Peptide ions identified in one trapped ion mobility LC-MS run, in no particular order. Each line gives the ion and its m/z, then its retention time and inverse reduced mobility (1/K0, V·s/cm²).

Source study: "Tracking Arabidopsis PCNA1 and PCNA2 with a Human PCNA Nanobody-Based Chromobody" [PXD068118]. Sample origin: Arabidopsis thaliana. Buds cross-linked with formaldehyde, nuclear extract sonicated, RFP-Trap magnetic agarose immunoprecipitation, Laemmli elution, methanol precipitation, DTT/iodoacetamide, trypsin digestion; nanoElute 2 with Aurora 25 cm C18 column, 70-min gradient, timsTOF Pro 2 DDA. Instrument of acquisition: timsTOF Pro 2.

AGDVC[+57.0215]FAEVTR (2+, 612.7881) RT 29.7 min; 1/K0 = 0.906
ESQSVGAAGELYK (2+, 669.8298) RT 21.3 min; 1/K0 = 0.956
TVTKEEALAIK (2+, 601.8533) RT 18.8 min; 1/K0 = 0.969
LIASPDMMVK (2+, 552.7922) RT 40.7 min; 1/K0 = 0.852
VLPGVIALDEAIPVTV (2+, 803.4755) RT 79.1 min; 1/K0 = 1.046
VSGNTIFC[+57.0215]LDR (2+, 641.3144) RT 45.8 min; 1/K0 = 0.925
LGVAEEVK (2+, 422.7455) RT 18.3 min; 1/K0 = 0.788
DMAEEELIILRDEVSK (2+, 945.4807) RT 67.0 min; 1/K0 = 1.154
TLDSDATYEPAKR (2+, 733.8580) RT 14.2 min; 1/K0 = 1.028
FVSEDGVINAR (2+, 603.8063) RT 26.0 min; 1/K0 = 0.914
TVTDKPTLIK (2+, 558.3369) RT 18.5 min; 1/K0 = 0.905
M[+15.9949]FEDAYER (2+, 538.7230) RT 16.3 min; 1/K0 = 0.862
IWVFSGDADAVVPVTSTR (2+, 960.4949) RT 68.0 min; 1/K0 = 1.158
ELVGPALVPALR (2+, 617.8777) RT 63.6 min; 1/K0 = 0.922
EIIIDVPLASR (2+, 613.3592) RT 61.4 min; 1/K0 = 0.918
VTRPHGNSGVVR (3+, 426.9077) RT 12.0 min; 1/K0 = 0.801
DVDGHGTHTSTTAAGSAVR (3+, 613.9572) RT 11.6 min; 1/K0 = 0.842
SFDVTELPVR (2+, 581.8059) RT 49.7 min; 1/K0 = 0.879
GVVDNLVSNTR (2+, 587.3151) RT 31.2 min; 1/K0 = 0.897
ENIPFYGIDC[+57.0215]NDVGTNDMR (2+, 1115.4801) RT 55.6 min; 1/K0 = 1.206
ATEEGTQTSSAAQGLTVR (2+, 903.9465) RT 19.8 min; 1/K0 = 1.122
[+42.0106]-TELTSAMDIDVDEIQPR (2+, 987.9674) RT 71.2 min; 1/K0 = 1.213
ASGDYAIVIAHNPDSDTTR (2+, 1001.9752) RT 31.0 min; 1/K0 = 1.220
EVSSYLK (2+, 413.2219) RT 18.4 min; 1/K0 = 0.775
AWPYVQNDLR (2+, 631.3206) RT 42.8 min; 1/K0 = 0.952
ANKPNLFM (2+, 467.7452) RT 37.0 min; 1/K0 = 0.802
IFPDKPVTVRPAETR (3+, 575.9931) RT 24.4 min; 1/K0 = 0.883
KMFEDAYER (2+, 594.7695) RT 18.4 min; 1/K0 = 0.909
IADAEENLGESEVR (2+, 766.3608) RT 22.0 min; 1/K0 = 1.008
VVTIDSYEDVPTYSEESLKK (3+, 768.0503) RT 44.3 min; 1/K0 = 0.990
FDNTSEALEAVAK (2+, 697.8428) RT 36.8 min; 1/K0 = 0.997
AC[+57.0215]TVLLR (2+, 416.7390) RT 24.4 min; 1/K0 = 0.785
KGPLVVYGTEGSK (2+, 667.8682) RT 20.7 min; 1/K0 = 0.952
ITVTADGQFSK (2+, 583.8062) RT 22.5 min; 1/K0 = 0.887
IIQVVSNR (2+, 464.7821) RT 20.4 min; 1/K0 = 0.824
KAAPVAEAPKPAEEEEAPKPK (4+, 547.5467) RT 13.3 min; 1/K0 = 0.881
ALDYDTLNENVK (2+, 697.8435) RT 31.3 min; 1/K0 = 0.984
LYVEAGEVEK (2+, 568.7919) RT 23.2 min; 1/K0 = 0.894
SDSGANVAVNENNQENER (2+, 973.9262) RT 12.6 min; 1/K0 = 1.098
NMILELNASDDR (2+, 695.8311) RT 45.3 min; 1/K0 = 0.986
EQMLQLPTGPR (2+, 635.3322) RT 43.7 min; 1/K0 = 0.913
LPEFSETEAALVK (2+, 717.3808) RT 52.1 min; 1/K0 = 1.013
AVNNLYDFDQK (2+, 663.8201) RT 34.3 min; 1/K0 = 0.962
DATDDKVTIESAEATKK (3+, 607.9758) RT 15.3 min; 1/K0 = 0.887
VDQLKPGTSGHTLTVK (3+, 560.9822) RT 17.1 min; 1/K0 = 0.861
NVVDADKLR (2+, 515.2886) RT 15.9 min; 1/K0 = 0.867
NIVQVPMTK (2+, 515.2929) RT 32.2 min; 1/K0 = 0.844
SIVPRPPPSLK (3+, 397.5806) RT 28.2 min; 1/K0 = 0.766
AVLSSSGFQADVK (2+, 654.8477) RT 33.0 min; 1/K0 = 0.961
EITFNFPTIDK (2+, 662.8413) RT 64.5 min; 1/K0 = 0.959
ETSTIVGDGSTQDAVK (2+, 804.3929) RT 19.0 min; 1/K0 = 1.038
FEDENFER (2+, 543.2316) RT 18.4 min; 1/K0 = 0.852
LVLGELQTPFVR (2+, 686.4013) RT 67.5 min; 1/K0 = 0.975
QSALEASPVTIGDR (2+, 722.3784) RT 34.5 min; 1/K0 = 0.987
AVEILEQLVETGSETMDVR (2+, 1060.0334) RT 76.7 min; 1/K0 = 1.196
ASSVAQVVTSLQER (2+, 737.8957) RT 47.0 min; 1/K0 = 1.008
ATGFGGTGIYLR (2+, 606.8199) RT 44.5 min; 1/K0 = 0.940
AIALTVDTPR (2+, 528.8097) RT 35.3 min; 1/K0 = 0.858
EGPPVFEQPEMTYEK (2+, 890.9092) RT 43.9 min; 1/K0 = 1.088
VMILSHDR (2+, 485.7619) RT 18.8 min; 1/K0 = 0.843
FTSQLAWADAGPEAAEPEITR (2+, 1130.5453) RT 57.2 min; 1/K0 = 1.217